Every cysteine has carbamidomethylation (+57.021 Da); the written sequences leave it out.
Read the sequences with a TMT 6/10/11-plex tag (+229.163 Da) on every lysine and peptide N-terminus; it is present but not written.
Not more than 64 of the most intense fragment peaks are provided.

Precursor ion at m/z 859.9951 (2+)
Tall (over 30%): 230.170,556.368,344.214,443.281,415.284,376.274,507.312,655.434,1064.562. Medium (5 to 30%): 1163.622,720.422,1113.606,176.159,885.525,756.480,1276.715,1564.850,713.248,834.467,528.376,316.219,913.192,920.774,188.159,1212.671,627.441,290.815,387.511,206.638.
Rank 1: NVLVTENNVMK
Probability correct: 0.99
Formula: C69[13C]8H133N17[15N]2O22S; Calculated monoisotopic mass: 1717.9802 Da; Precursor error: -2.7 ppm; Intensity explained: 91%; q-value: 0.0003; Source protein: Fibroblast growth factor receptor 2 (FGFR2, P21802); Taxon: Homo sapiens; Neutral mass: 1717.976 Da; Residues the ladder does not order: none
Peak labels: whole tag = 230.170 | a1 = 316.219 | b1 = 344.214 | y1 = 376.274 | a2 = 415.284 | b2 = 443.281 | y2 = 507.312 | a3 = 528.376 | b3 = 556.368 | a4 = 627.441 | b4 = 655.434 | y4 = 720.422 | b5 = 756.480 | y5 = 834.467 | b6 = 885.525 | y7 = 1064.562 | b8 = 1113.606 | y8 = 1163.622 | b9 = 1212.671 | y9 = 1276.715

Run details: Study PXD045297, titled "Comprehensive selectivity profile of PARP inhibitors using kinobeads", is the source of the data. In terms of species, the sample is from Homo sapiens. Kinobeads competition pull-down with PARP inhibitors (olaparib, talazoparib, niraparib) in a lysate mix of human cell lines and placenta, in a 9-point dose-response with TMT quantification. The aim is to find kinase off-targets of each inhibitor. Sample conditions: material: lysate mix of HEK293, K-562, HepG2 cells and placenta; method: kinobeads pull-down, TMT labelled. Proteolysis: trypsin.